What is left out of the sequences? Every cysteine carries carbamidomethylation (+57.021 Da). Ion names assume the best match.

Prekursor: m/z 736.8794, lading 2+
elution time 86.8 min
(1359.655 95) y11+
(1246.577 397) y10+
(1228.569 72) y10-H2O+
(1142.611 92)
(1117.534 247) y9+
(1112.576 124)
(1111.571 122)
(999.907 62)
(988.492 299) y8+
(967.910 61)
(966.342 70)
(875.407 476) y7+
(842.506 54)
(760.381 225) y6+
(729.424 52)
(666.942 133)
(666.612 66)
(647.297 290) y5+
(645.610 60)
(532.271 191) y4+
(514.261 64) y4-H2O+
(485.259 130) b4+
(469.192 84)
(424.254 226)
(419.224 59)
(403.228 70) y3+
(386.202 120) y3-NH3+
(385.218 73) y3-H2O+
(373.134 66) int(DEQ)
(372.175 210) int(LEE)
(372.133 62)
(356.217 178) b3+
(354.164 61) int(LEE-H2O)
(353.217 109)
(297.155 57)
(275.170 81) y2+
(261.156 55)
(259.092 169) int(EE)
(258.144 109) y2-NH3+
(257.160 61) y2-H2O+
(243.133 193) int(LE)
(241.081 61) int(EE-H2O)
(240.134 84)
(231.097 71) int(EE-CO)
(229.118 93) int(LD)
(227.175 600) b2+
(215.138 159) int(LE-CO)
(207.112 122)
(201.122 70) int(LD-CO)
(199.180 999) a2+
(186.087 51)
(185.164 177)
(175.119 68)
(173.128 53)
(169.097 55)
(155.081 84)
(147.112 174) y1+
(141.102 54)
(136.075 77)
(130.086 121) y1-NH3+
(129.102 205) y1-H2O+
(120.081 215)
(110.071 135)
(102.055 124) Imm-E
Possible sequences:
1) ILEELDLDEQQK 0.99
Mods: none | Elemental formula: C63H105N15O25 | Calculated monoisotopic mass: 1471.7406 Da | Precursor mass error: +2.5 ppm | Residues the ladder does not order: none

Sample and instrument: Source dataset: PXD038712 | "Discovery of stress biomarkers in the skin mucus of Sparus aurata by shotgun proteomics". Sample from Sparus aurata. The peptides come from proteins digested with trypsin. Data were collected on Q Exactive.